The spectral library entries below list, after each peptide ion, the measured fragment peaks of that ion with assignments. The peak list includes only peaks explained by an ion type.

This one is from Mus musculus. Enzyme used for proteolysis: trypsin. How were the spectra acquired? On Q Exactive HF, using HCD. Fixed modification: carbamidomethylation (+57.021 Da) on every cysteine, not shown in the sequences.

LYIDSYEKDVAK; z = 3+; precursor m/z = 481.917
129.10 -- 192 <y(1)-H2O>
130.09 -- 106 <y(1)-NH3>
136.08 -- 1000 <imm. Y>
147.11 -- 169 <y(1)>
201.12 -- 102 <y(2)-NH3>
218.15 -- 96 <y(2)>
229.12 -- 153 <internal ID>
249.16 -- 831 <a(2)>
277.15 -- 148 <b(2)>
316.15 -- 37 <internal IDS>
317.22 -- 97 <y(3)>
414.23 -- 39 <y(4)-H2O>
426.73 -- 49 <y(7)²⁺>
432.25 -- 70 <y(4)>
470.24 -- 179 <y(8)²⁺>
527.76 -- 212 <y(9)²⁺>
560.34 -- 96 <y(5)>
584.30 -- 240 <y(10)²⁺>
665.83 -- 83 <y(11)²⁺>
671.37 -- 37 <y(6)-H2O>
689.38 -- 134 <y(6)>
852.44 -- 106 <y(7)>
939.48 -- 210 <y(8)>
1054.50 -- 312 <y(9)>
Match probability: 0.99